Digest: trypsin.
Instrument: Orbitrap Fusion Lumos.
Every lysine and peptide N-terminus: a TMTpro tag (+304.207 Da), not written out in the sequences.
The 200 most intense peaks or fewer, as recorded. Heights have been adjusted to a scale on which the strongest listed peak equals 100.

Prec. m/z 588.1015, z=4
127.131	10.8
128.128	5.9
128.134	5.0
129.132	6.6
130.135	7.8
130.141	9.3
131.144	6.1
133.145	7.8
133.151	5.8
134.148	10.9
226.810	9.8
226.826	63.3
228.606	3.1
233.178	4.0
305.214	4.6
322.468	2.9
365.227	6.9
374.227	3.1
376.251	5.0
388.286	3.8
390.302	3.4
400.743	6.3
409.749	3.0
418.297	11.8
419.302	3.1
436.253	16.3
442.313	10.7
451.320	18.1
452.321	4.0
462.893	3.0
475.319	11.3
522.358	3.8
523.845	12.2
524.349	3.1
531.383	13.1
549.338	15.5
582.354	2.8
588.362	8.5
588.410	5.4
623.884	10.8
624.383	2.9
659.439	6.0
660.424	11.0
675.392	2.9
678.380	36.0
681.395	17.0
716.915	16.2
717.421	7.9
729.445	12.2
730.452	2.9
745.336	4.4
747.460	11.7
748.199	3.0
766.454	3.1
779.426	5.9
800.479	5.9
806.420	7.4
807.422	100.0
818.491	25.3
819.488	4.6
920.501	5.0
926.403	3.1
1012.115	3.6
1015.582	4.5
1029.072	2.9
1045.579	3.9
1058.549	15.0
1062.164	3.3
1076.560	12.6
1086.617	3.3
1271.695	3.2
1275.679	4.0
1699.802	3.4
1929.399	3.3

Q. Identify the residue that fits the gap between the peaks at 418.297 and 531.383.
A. Observed 113.086, residue mass 113.084, matched to leucine or isoleucine (L/I).

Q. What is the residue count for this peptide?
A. Residues: 13.

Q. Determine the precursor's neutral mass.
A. The calculation (m/z − 1.00728) × 4 returns 2348.377 Da.

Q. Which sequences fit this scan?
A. LIESAVAN(deam)AEYKK [confident]

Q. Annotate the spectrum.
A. b5 818.491 | y1 451.320 | y6(2+) 681.395 | y7(2+) 716.915 | b2 531.383 | y3(2+) 523.845 | b4-H2O 729.445 | b1 418.297 | b4 747.460 | b3 660.424 | tag reporter 134.148 | tag reporter 127.131 | y5(2+) 623.884 | y2(2+) 442.313 | tag reporter 130.141 | y7(2+) M+1 717.421 | tag reporter 130.135 | tag reporter 133.145 | tag reporter 129.132 | tag reporter 131.144 | tag reporter 128.128 | b5-H2O 800.479 | tag reporter 133.151 | tag reporter 128.134 | b5 M+1 819.488 | tag ion 305.214 | y1 M+1 452.321 | a1 390.302 | y8(2+) 766.454 | y3(2+) M+1 524.349 | b1 M+1 419.302 | b4-H2O M+1 730.452 | y5(2+) M+1 624.383

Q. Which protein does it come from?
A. Large ribosomal subunit protein uL22 (rplV, Q6MJ19), residues 50 to 62.

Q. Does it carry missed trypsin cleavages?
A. The enzyme failed to cut after K12, giving a count of 1.